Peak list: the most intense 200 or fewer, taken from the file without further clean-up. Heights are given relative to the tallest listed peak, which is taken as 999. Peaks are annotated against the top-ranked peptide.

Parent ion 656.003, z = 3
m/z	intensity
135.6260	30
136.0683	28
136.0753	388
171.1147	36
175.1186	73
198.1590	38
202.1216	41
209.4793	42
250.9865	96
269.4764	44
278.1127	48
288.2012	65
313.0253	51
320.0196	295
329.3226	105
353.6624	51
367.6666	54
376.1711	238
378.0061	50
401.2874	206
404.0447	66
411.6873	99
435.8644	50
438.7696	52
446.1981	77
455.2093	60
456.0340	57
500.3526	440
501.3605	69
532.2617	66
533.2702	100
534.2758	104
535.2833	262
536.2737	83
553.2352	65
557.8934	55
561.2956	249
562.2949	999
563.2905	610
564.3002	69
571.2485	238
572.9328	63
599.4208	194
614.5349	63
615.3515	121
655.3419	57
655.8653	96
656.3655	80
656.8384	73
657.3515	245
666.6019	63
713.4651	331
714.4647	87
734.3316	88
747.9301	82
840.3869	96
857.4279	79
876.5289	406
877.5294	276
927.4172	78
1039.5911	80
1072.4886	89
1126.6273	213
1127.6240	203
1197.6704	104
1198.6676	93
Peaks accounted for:
  175.1186 y1+ +R
  288.2012 y2+ +L
  401.2874 y3+ +L
  500.3526 y4+ +V
  599.4208 y5+ +V
  713.4651 y6+ +N
  876.5289 y7+ +Y
  438.7696 y7++
  1039.5911 y8+ +Y
  1126.6273 y9+ +S
  1197.6704 y10+ +A
  571.2485 b5+
  840.3869 b8+ +PTA
  927.4172 b9+ +S
  553.2352 b5-H2O+
  136.0753 Y immonium
  501.3605 y4+ isotope
  714.4647 y6+ isotope
  877.5294 y7+ isotope
  1127.6240 y9+ isotope
  1198.6676 y10+ isotope
Candidates:
1. QAEQNPTASYYNVVLLR - very high, 99%
Chemical formula: C87H136N24O28; Theoretical neutral mass: 1964.9956 Da; Protein's organism: Homo sapiens; Measured neutral mass: 1964.987 Da; Residues whose order the peaks leave open: Q1-N5, P6-T7

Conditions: Species sampled: Homo sapiens. Enzymatic digestion was performed using trypsin. Fragment ions were generated by HCD.